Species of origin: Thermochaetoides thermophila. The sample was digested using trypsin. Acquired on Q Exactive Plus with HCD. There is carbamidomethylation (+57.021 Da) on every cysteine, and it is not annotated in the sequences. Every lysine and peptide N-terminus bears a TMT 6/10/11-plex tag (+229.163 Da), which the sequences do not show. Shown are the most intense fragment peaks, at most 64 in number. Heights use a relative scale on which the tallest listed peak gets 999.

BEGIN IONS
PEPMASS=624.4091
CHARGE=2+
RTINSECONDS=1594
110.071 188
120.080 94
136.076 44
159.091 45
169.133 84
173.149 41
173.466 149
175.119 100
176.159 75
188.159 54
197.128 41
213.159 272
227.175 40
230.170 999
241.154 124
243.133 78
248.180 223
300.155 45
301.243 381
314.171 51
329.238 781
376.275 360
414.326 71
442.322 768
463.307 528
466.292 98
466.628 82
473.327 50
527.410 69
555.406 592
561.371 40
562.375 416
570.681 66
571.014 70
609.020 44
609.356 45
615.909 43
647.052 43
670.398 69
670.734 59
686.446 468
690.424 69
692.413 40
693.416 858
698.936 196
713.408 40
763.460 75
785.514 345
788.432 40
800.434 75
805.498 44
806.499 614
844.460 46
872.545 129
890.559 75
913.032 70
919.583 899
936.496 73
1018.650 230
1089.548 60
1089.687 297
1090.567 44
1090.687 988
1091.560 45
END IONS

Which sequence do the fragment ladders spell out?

The 2+ precursor at m/z 624.4091 corresponds to a neutral mass of 1246.804 Da.

We read the y series from the C-terminus, starting from water plus a proton (19.018):
y1 376.275: +357.257 = K(+229.16)
y2 463.307: +87.032 = S
y3 562.375: +99.068 = V
y4 693.416: +131.041 = M
y5 806.499: +113.083 = L/I
y6 919.583: +113.084 = L/I
Intact peptide (MH+) less the final y ion: 328.23 = V with the terminal +229.16

b series | from N-terminus | start H+ (1.007):
b1 329.238: +328.231 = V with the terminal +229.16
b2 442.322: +113.084 = L/I
b3 555.406: +113.084 = L/I
b4 686.446: +131.040 = M
b5 785.514: +99.068 = V
b6 872.545: +87.031 = S
Gap between the last b ion and the whole peptide (MH+, less water): 357.26 = K(+229.16)

For the matched peptide, VLIMVSK, the calculated mass is 1246.809 Da. The ladders do not distinguish L from I.

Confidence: 99%
Peak identities:
227.175 internal LI
230.170 whole tag
301.243 a1
329.238 b1
376.275 y1
414.326 a2
442.322 b2
463.307 y2
527.410 a3
555.406 b3
562.375 y3
686.446 b4
693.416 y4
785.514 b5
806.499 y5
872.545 b6
919.583 y6